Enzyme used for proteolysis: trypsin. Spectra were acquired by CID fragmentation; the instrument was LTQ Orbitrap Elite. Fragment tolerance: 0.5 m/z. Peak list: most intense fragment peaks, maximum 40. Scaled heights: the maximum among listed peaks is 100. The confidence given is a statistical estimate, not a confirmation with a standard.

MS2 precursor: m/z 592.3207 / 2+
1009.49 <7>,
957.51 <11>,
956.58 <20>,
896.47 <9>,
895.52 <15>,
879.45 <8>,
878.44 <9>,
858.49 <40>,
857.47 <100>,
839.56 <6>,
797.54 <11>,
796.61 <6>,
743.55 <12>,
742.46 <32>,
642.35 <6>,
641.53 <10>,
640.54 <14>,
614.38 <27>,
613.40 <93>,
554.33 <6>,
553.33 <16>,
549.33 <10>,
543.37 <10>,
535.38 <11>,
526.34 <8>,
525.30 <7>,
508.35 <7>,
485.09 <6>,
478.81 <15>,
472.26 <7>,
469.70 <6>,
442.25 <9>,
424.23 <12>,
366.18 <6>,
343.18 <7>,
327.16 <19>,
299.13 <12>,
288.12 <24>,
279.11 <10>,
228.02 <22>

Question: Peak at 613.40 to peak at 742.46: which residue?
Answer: Gap: 129.06 | Match: glutamate (E) | Residue mass: 129.04

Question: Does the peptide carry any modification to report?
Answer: Nope.

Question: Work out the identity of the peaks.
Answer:
- 613.40: y5
- 742.46: y6
- 857.47: y7
- 956.58: y8
- 478.81: y8^2
- 535.38: y9^2
- 228.02: b3
- 327.16: b4
- 442.25: b5
- 797.54: b8
- 1009.49: b10
- 839.56: y7-H2O
- 469.70: y8-H2O^2
- 526.34: y9-H2O^2
- 424.23: b5-H2O
- 553.33: b6-H2O
- 554.33: b6-H2O 13C
- 614.38: y5 13C
- 743.55: y6 13C
- 858.49: y7 13C
- 957.51: y8 13C

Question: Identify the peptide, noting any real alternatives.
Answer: GGLVDEPELVR
ID confidence: 95%

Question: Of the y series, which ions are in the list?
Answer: y5, y6, y7, y8 and y9.